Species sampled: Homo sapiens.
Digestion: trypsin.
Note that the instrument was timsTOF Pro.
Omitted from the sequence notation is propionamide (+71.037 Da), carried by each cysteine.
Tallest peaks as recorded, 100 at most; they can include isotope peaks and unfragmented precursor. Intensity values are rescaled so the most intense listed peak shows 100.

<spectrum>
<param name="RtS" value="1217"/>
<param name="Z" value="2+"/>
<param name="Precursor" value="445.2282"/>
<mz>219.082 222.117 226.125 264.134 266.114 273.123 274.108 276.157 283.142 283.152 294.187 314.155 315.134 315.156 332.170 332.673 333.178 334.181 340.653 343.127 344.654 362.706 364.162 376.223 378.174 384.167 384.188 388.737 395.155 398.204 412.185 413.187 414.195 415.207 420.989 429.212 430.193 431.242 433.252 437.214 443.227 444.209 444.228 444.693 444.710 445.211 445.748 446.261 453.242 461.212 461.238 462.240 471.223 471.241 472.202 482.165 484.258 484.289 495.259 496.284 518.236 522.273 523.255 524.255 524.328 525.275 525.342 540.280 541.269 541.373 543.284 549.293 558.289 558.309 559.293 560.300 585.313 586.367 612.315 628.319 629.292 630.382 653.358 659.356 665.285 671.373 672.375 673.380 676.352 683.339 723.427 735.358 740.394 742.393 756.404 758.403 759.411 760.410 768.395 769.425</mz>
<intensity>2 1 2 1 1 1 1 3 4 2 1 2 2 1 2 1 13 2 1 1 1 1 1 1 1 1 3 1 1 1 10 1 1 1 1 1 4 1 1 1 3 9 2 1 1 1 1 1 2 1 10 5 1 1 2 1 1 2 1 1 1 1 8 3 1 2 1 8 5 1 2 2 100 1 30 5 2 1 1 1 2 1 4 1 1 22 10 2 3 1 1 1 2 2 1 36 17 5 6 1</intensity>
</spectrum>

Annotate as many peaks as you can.
276.157  y2
333.178  y3
461.238  y4
558.289  y5
671.373  y6
758.403  y7
219.082  b2
332.170  b3
429.212  b4
443.227  y4-H2O
222.117  y4-H2O(2+)
540.280  y5-H2O
541.269  y5-NH3
653.358  y6-H2O
740.394  y7-H2O
314.155  b3-H2O
283.142  internal PQG
315.134  internal QGE
412.185  internal PQGE
334.181  y3 M+1
413.187  internal PQGE M+1
462.240  y4 M+1
559.293  y5 M+1
560.300  y5 M+2
672.375  y6 M+1
673.380  y6 M+2
759.411  y7 M+1
760.410  y7 M+2

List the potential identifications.
- MSLPQGEK - 99%